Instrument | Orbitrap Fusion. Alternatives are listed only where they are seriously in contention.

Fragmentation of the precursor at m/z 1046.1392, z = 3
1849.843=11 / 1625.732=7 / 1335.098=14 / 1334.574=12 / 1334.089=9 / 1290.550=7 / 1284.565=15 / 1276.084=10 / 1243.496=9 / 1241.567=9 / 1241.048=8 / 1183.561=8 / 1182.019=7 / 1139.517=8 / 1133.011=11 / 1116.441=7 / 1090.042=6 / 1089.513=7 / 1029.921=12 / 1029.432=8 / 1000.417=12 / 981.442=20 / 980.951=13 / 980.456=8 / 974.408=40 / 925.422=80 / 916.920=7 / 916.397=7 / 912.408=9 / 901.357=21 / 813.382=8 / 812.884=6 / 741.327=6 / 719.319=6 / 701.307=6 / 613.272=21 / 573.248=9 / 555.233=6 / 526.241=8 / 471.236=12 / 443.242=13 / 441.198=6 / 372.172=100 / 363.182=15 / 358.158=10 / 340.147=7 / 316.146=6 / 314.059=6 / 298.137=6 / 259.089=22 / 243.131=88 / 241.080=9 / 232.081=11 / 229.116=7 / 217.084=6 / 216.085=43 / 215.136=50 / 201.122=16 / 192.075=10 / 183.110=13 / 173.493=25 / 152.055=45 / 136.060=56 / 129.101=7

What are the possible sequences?
IEEVSDTSSLQPQAS[Phospho]LKQDVC[Carbamidomethyl]QSYSEK
Estimated confidence: 99%

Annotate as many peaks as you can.
b3 (372.172), b2 (243.131), y16-H3PO4 2+ (925.422), a2 (215.136), y16 2+ (974.408), internal-EE (259.089), y5 (613.272), y7 (901.357), internal-SL (201.122), y3 (363.182), y23-H3PO4 2+ (1284.565), y24-H3PO4 2+ 2nd isotope (1335.098), a4 (443.242), internal-SL-H2O (183.110), y17-NH3 2+ (1029.921), y24-H3PO4 2+ isotope (1334.574), b4 (471.236), y8 (1000.417), y16-H3PO4 (1849.843), y20-H3PO4 2+ (1133.011), internal-EEV (358.158), y22-H3PO4 2+ isotope (1241.567), y10 (1243.496), y24-H3PO4 2+ (1334.089), internal-EE-H2O (241.080), y4 (526.241), y17-H2O 2+ (1029.432), y14-H3PO4 2+ isotope (813.382), y21-H3PO4 2+ (1183.561), y22-H3PO4 2+ (1241.048), internal-EV (229.116), y20 2+ (1182.019), internal-EEV-H2O (340.147), y19-H3PO4 2+ (1089.513), y1-H2O (129.101), y5-H2O 2+ (298.137), y14-H3PO4 2+ (812.884), y6 (741.327), internal-EVS (316.146)